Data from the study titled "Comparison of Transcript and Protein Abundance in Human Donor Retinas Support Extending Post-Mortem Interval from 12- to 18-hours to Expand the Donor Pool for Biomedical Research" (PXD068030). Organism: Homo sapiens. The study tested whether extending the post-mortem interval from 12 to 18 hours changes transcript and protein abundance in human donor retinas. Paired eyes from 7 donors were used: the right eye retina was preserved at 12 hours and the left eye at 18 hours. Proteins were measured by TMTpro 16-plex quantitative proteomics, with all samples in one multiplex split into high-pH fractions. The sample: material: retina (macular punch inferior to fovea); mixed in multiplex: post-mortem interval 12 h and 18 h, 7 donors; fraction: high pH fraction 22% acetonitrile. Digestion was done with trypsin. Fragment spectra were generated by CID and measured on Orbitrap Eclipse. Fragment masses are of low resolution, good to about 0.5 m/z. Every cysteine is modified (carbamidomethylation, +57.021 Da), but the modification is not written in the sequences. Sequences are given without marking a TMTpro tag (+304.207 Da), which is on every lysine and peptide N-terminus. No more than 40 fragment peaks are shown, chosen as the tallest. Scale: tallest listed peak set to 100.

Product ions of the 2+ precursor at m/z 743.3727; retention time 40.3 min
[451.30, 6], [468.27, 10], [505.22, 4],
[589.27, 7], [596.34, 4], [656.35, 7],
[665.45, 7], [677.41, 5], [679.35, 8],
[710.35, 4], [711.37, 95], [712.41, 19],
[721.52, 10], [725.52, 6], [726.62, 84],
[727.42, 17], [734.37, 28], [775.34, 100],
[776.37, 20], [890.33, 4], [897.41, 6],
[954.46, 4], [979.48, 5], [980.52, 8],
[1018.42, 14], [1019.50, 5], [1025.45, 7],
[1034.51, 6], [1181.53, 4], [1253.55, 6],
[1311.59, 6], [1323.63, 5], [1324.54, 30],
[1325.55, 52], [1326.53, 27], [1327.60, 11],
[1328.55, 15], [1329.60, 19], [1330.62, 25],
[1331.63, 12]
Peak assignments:
* 589.27 = y6
* 775.34 = y7 +W
* 890.33 = y8 +D
* 1018.42 = y9 +Q
* 468.27 = b1 +Y
* 596.34 = b2 +Q
* 711.37 = b3 +D
* 897.41 = b4 +W
* 954.46 = b5 +G
* 1025.45 = b6 +A
* 1311.59 = b9 +TNA
* 734.37 = p-H2O++
* 712.41 = b3 isotope
* 776.37 = y7 isotope
* 1019.50 = y9 isotope
Rank 1: YQDWGATNAR
Estimated confidence: very strong
Chemical formula: C59[13C]7H97N17[15N]2O20
Calculated monoisotopic mass: 1484.7333 Da
Precursor error: -1.6 ppm
Measured neutral mass: 1484.731 Da
Residues the ladder does not order: T7-A9